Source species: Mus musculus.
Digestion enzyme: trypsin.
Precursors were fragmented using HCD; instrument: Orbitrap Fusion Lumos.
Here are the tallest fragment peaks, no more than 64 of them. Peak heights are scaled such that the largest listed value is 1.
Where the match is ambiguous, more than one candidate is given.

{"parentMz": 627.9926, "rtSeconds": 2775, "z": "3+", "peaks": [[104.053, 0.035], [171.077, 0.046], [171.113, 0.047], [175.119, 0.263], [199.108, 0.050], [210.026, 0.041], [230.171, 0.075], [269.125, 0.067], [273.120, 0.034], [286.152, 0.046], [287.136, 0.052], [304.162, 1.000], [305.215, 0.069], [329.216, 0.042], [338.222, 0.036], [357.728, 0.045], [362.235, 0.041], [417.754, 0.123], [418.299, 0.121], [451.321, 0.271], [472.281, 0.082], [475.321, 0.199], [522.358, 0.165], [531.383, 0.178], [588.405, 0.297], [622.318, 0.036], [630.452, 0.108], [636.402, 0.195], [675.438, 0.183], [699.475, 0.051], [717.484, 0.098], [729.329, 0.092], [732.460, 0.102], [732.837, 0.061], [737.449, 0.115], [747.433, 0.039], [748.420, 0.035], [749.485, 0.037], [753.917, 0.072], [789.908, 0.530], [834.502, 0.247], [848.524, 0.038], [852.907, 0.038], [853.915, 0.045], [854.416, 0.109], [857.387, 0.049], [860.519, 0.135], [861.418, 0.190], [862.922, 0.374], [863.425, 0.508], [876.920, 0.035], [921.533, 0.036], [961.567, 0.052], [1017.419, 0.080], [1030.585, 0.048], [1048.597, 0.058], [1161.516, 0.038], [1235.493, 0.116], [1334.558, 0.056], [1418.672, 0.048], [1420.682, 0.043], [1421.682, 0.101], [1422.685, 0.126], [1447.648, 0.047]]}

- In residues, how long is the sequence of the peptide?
  The peptide is 13 residues long.

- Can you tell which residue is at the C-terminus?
  Arginine, R.

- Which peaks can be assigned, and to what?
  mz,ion
175.119,y(1)+ +R
304.162,y(2)+ +E
732.837,y(12)++
418.299,b(1)+ +(+304.21)-L
531.383,b(2)+ +L
630.452,b(3)+ +V
717.484,b(4)+ +S
848.524,b(5)+ +M
789.908,b(11)++
286.152,y(2)-H2O+
287.136,y(2)-NH3+
729.329,y(6)-NH3+
857.387,y(7)-NH3+
1017.419,y(8)-NH3+
1235.493,y(10)-NH3+
1334.558,y(11)-NH3+
1447.648,y(12)-NH3+
699.475,b(4)-H2O+
622.318,parent-NH3+++
104.053,M immonium
305.215,intact tag

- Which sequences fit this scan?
  (+304.21)-LLVSMC(+57.02)QGNRDER
Estimated probability: 0.99
Other contenders: -
Another precursor seems to contribute: (+304.21)-GLLSGQTSPTNAK(+304.21), charge 3, m/z 628.04; its peaks: y(1)+ 451.321, b(2)+ 475.321, y(2)+ 522.358, b(3)+ 588.405, y(3)+ 636.402, b(4)+ 675.438, b(5)+ 732.460, y(4)+ 737.449, y(5)+ 834.502, b(6)+ 860.519, y(6)+ 921.533, b(7)+ 961.567, b(8)+ 1048.597